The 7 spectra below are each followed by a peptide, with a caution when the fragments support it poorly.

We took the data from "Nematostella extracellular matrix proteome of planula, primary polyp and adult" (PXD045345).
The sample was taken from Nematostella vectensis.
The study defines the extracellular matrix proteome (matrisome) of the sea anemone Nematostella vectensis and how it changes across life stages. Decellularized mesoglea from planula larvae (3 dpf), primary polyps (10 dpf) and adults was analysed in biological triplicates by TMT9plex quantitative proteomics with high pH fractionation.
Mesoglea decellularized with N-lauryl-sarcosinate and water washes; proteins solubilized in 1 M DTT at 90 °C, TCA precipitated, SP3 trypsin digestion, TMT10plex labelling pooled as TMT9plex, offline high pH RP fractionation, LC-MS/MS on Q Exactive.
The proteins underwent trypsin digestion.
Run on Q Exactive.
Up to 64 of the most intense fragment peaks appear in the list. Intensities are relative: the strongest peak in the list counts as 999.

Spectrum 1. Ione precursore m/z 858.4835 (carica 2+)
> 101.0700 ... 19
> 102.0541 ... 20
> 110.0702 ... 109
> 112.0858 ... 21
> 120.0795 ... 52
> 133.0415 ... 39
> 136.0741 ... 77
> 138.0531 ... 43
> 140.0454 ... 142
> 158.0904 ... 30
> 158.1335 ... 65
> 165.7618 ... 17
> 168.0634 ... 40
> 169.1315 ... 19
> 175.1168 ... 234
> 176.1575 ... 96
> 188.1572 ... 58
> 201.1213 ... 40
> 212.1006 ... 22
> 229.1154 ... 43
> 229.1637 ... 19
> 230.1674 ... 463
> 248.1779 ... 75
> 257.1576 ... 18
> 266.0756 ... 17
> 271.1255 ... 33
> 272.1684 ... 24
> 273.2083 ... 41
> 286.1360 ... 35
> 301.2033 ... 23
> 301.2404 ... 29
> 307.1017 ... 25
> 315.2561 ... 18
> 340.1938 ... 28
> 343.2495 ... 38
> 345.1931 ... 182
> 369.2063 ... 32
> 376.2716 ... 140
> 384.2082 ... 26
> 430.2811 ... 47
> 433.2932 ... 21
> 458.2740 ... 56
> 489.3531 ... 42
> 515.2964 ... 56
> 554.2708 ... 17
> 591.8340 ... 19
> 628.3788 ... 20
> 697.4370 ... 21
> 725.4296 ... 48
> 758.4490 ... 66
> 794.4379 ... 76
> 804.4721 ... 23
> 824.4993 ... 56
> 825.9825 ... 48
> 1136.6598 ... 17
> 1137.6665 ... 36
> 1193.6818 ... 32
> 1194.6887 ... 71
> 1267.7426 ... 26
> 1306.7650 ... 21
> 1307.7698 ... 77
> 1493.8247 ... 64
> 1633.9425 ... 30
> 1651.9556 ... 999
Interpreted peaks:
175.1168,y1 +R
345.1931,b1 +(tmt)-D
458.2740,b2 +I
515.2964,b3 +G
725.4296,b5 +PL
824.4993,b6 +V
158.0904,y1-NH3
257.1576,y2-NH3
1136.6598,y10-CH4SO
591.8340,y10-H2O++
1193.6818,y11-CH4SO
1306.7650,y12-CH4SO
430.2811,a2
697.4370,a5
825.9825,prec-CH4SO++
101.0700,Q immonium
112.0858,R-NH3 immonium
230.1674,whole tag
1137.6665,y10-CH4SO isotope
1194.6887,y11-CH4SO isotope
1307.7698,y12-CH4SO isotope
Call: (tmt)-DIGPLVQQTIM(ox)VR via the M+1 peak, tentative / (tmt)-DIGPLVQ(deam)QTIM(ox)VR, speculative / (tmt)-DIGPLVQQ(deam)TIM(ox)VR, speculative

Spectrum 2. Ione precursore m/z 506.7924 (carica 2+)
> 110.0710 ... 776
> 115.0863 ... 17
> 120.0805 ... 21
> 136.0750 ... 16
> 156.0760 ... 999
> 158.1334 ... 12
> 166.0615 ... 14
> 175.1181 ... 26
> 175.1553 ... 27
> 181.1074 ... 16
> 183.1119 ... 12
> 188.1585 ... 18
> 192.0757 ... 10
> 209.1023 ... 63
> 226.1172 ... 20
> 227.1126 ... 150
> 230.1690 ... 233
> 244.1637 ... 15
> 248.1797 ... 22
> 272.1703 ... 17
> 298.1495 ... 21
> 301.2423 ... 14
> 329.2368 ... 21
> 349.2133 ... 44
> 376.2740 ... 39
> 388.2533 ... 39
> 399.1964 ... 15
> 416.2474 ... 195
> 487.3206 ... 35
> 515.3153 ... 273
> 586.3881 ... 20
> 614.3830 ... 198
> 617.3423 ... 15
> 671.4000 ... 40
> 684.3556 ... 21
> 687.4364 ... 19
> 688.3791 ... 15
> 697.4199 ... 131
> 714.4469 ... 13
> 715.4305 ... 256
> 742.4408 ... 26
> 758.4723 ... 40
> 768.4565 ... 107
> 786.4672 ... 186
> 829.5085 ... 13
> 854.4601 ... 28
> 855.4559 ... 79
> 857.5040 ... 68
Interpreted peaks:
156.0760,y1 +H
227.1126,y2 +A
298.1495,y3 +A
399.1964,y4 +T
416.2474,b1 +(tmt)-W
515.3153,b2 +V
614.3830,b3 +V
715.4305,b4 +T
786.4672,b5 +A
857.5040,b6 +A
209.1023,y2-H2O
697.4199,b4-H2O
768.4565,b5-H2O
388.2533,a1
487.3206,a2
586.3881,a3
687.4364,a4
758.4723,a5
829.5085,a6
110.0710,H immonium
230.1690,whole tag
Call: (tmt)-WVVTAAH, firm
Order taken from the database: none

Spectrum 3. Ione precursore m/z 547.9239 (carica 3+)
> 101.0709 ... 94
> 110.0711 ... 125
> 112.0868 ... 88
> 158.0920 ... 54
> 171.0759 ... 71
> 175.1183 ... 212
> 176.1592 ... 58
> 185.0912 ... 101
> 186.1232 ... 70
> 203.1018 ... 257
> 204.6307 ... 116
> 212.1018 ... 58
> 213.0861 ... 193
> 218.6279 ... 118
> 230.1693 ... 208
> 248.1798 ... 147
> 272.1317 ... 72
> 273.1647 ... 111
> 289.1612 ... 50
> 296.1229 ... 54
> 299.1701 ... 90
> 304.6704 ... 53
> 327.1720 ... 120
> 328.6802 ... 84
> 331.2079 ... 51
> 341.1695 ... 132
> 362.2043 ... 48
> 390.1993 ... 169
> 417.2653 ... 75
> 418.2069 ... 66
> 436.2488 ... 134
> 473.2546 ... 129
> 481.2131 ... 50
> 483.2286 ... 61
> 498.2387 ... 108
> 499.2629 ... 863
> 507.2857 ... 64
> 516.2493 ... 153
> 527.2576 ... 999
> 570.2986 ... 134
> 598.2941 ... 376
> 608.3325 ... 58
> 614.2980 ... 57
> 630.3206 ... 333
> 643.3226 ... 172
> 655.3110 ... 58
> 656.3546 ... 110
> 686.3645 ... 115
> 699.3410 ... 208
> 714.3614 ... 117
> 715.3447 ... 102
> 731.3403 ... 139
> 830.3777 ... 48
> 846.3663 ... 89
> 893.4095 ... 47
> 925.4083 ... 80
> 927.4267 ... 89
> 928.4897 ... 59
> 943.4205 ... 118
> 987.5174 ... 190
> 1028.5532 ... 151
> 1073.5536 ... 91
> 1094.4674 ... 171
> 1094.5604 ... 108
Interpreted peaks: no ion series assigned
Call: no confident match

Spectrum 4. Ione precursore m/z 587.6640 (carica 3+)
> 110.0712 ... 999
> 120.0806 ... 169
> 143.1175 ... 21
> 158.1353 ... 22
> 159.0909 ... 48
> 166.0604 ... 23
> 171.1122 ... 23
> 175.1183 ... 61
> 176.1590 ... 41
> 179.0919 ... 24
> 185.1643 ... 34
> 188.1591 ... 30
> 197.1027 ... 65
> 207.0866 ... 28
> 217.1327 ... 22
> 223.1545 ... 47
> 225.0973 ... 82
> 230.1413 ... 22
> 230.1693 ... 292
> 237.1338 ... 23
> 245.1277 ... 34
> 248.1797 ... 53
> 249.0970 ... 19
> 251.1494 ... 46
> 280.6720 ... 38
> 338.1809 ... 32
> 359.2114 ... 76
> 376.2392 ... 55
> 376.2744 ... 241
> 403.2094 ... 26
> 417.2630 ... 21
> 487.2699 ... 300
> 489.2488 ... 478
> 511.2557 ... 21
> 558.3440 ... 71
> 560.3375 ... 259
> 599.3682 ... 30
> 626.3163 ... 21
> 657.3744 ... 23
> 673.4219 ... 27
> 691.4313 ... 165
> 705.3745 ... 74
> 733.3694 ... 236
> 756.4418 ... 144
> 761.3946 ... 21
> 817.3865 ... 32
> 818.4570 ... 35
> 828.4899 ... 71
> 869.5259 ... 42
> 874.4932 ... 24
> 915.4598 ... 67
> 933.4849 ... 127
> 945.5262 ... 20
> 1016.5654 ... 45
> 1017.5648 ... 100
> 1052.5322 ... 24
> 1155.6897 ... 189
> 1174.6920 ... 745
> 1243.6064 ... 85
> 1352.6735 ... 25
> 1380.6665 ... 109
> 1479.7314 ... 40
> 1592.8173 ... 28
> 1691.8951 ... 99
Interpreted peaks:
376.2744,y1 +K(tmt)
691.4313,y3 +LW(ox)
828.4899,y4 +H
489.2488,b3 +(tmt)-SGD
733.3694,b5 +PF
933.4849,b7 +IS
560.3375,y2-H2O
673.4219,y3-H2O
1052.5322,b8-H2O
705.3745,a5
197.1027,int(SH-CO)
207.0866,int(SH-H2O)
217.1327,int(PF-CO)
223.1545,int(HL-CO)
225.0973,int(SH)
245.1277,int(PF)
251.1494,int(HL)
338.1809,int(ISH)
110.0712,H immonium
120.0806,F immonium
159.0909,W immonium
230.1693,whole tag
Call: (tmt)-SGDPFISHLW(ox)K(tmt), tentative

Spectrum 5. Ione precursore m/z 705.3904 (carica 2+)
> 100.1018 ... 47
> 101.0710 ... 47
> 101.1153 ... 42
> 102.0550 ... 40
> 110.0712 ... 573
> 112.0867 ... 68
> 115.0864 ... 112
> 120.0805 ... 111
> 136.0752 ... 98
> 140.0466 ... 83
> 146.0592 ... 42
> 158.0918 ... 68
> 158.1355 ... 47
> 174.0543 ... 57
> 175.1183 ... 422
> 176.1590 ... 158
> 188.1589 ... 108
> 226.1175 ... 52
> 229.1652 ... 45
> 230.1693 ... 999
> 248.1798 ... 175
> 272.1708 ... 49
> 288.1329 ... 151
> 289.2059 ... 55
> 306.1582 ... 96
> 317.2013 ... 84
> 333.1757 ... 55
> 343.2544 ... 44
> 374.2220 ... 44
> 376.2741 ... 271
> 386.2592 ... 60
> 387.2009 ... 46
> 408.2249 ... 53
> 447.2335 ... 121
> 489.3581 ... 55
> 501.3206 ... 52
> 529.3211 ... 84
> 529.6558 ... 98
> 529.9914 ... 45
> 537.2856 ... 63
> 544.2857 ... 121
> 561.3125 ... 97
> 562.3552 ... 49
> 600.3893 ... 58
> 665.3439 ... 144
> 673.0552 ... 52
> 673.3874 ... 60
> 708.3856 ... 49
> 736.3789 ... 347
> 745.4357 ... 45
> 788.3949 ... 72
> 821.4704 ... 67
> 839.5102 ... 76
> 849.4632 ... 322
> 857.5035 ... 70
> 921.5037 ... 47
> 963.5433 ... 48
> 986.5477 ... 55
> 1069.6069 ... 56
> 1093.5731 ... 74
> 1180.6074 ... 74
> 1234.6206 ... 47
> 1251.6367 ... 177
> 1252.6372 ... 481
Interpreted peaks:
175.1183,y1 +R
561.3125,y4 +PW(kyn)V
745.4357,y6 +AL
1093.5731,y9 +GYQ
317.2013,b1 +(tmt)-S
374.2220,b2 +G
537.2856,b3 +Y
665.3439,b4 +Q
736.3789,b5 +A
849.4632,b6 +L
158.0918,y1-NH3
447.2335,y3-NH3
544.2857,y4-NH3
289.2059,a1
708.3856,a5
821.4704,a6
387.2009,int(PW(kyn)V)
101.0710,Q immonium
112.0867,R-NH3 immonium
136.0752,Y immonium
230.1693,whole tag
Call: (tmt)-SGYQALPW(kyn)VR, good
Order taken from the database: P7-V9

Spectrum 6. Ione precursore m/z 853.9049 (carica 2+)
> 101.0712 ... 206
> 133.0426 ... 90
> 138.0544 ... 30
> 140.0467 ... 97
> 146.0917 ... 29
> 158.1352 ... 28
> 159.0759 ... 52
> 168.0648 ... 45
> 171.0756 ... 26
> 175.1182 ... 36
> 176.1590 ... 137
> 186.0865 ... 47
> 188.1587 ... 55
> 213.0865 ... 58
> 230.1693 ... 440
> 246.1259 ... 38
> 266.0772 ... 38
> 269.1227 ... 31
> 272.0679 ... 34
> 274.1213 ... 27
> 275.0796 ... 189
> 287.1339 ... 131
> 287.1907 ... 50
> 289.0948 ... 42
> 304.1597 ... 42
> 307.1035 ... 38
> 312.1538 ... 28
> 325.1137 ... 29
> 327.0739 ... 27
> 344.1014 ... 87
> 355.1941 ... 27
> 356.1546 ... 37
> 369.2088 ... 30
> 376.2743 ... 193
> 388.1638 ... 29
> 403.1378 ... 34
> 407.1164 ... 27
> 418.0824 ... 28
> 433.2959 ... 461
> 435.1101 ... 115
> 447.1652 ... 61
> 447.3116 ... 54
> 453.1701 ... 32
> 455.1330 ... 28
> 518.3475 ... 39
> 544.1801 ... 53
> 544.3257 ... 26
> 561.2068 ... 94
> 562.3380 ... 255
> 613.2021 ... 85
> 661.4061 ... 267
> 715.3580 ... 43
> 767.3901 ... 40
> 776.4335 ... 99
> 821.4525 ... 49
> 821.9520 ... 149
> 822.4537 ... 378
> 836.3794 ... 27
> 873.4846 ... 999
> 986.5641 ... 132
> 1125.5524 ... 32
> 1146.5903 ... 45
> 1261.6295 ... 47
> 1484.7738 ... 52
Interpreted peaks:
376.2743,y1 +K(tmt)
433.2959,y2 +G
562.3380,y3 +E
661.4061,y4 +V
776.4335,y5 +D
873.4846,y6 +P
986.5641,y7 +L
1146.5903,y8 +C(cam)
159.0759,b2 +TG
287.1339,b3 +Q
447.1652,b4 +C(cam)
561.2068,b5 +N
544.3257,y3-H2O
269.1227,b3-H2O
544.1801,b5-NH3
186.0865,int(GQ)
213.0865,int(PD)
246.1259,int(C(cam)L-CO)
274.1213,int(C(cam)L)
275.0796,int(C(cam)N)
289.0948,int(QC(cam))
312.1538,int(PDV)
388.1638,int(NC(cam)L)
403.1378,int(QC(cam)N)
435.1101,int(C(cam)NC(cam))
101.0712,Q immonium
133.0426,C(cam) immonium
230.1693,whole tag
Call: TGQC(cam)NC(cam)LPDVEGK(tmt), firm
Order taken from the database: T1-G2

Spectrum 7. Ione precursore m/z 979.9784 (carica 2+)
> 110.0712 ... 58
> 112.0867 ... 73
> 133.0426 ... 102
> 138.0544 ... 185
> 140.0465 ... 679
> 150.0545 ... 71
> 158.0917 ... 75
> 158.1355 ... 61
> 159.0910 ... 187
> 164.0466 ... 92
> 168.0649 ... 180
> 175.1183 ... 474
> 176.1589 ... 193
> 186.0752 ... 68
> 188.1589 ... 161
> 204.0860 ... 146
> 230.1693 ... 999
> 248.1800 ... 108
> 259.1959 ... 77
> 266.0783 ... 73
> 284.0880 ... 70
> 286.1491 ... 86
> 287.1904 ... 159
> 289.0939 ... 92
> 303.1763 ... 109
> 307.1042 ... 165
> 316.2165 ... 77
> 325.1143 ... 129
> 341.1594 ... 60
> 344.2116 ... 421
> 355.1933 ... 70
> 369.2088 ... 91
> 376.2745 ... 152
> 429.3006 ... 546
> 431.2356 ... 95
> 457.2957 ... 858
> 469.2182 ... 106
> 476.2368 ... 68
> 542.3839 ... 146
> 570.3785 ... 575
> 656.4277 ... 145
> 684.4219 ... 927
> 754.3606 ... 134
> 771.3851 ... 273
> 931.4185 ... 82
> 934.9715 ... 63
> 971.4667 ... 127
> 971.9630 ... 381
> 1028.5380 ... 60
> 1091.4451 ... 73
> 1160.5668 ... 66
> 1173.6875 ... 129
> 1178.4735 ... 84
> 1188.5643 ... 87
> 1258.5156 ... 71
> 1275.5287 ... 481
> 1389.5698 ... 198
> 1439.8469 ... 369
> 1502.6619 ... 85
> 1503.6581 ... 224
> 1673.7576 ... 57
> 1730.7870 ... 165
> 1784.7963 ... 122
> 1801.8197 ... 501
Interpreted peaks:
175.1183,y1 +R
303.1763,y2 +Q
431.2356,y3 +Q
771.3851,y6 +PGW
931.4185,y7 +C(cam)
1091.4451,y8 +C(cam)
1178.4735,y9 +S
1275.5287,y10 +P
1389.5698,y11 +N
1502.6619,y12 +L
287.1904,b1 +(tmt)-G
344.2116,b2 +G
457.2957,b3 +L
570.3785,b4 +L
684.4219,b5 +N
1028.5380,b8 +PSC(cam)
1188.5643,b9 +C(cam)
158.0917,y1-NH3
286.1491,y2-NH3
754.3606,y6-NH3
259.1959,a1
316.2165,a2
429.3006,a3
542.3839,a4
656.4277,a5
1160.5668,a9
971.4667,prec-NH3++
341.1594,int(PGW)
469.2182,int(PGWQ)
112.0867,R-NH3 immonium
133.0426,C(cam) immonium
159.0910,W immonium
230.1693,whole tag
Call: (tmt)-GGLLNPSC(cam)C(cam)PGWQQR, firm
Order taken from the database: P10-W12